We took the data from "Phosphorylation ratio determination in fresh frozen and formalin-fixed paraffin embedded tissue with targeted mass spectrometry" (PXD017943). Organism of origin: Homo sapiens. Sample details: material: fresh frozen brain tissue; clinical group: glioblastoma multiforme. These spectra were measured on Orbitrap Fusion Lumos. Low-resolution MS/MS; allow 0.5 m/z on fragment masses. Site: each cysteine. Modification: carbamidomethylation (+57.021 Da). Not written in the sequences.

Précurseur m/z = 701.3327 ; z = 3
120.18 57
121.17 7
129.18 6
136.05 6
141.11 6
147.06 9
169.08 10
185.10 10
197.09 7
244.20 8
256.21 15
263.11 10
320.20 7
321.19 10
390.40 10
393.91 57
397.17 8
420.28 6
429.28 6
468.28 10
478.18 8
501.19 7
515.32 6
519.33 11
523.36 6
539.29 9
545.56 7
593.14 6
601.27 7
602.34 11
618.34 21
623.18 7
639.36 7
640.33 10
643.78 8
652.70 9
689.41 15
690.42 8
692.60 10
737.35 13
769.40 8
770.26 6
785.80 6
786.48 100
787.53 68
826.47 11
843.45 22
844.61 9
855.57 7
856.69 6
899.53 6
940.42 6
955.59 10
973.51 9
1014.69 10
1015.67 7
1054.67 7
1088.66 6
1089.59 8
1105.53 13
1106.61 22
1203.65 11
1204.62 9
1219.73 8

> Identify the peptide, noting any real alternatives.
LVS(ph)QDNFGFDLPAVEAATK
Posterior probability: 0.99

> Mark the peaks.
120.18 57 F immonium
121.17 7 n/a
129.18 6 y1-H2O
136.05 6 n/a
141.11 6 n/a
147.06 9 y1
169.08 10 n/a
185.10 10 n/a
197.09 7 n/a
244.20 8 n/a
256.21 15 n/a
263.11 10 n/a
320.20 7 n/a
321.19 10 n/a
390.40 10 y4
393.91 57 y8++
397.17 8 n/a
420.28 6 n/a
429.28 6 n/a
468.28 10 n/a
478.18 8 n/a
501.19 7 n/a
515.32 6 n/a
519.33 11 y5
523.36 6 n/a
539.29 9 n/a
545.56 7 n/a
593.14 6 n/a
601.27 7 n/a
602.34 11 b10++
618.34 21 y6
623.18 7 b5
639.36 7 b6-H3PO4
640.33 10 n/a
643.78 8 n/a
652.70 9 n/a
689.41 15 y7
690.42 8 y7 isotope
692.60 10 n/a
737.35 13 b6
769.40 8 y8-NH3
770.26 6 n/a
785.80 6 n/a
786.48 100 y8
787.53 68 n/a
826.47 11 n/a
843.45 22 b8-H3PO4 or b16-H3PO4++
844.61 9 n/a
855.57 7 n/a
856.69 6 n/a
899.53 6 y9
940.42 6 n/a
955.59 10 n/a
973.51 9 n/a
1014.69 10 y10
1015.67 7 y10 isotope
1054.67 7 n/a
1088.66 6 n/a
1089.59 8 n/a
1105.53 13 b10-H3PO4
1106.61 22 n/a
1203.65 11 b10
1204.62 9 b10 isotope
1219.73 8 n/a

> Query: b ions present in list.
b5, b6 and b10.

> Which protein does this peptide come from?
Spectrin beta chain, non-erythrocytic 1 (SPTBN1, Q01082), residues 444 to 462.

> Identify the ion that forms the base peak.
The m/z 786.48 peak is y8, meaning the last 8 residues (PAVEAATK), charge 1+.